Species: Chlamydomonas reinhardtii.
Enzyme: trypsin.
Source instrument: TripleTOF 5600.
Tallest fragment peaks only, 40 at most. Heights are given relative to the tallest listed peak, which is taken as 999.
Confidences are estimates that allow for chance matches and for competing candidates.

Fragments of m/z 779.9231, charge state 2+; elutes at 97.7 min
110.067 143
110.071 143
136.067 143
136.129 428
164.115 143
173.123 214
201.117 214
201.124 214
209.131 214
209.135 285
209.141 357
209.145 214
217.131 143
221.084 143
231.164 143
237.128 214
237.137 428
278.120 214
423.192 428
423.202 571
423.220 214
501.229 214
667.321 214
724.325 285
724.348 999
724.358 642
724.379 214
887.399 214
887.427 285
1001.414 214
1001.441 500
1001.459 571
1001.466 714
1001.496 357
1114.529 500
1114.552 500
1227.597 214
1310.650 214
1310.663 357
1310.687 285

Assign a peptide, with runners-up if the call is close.
1. HVADPFGYNLLTVL (prob. 0.99)

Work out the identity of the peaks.
mz,ion
110.071,imm. H
209.141,a2
237.137,b2
423.202,b4
501.229,b9++
667.321,b6
724.348,b7
887.399,b8
1001.441,b9
1114.529,b10
1227.597,b11
1310.650,b12-H2O

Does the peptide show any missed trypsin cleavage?
No site was missed.

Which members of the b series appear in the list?
b2, b4, b6, b7, b8, b9, b10 and b11.

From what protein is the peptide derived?
Chlorophyll a-b binding protein, chloroplastic (lhcb5, Q9FEK6), residues 267 to 280.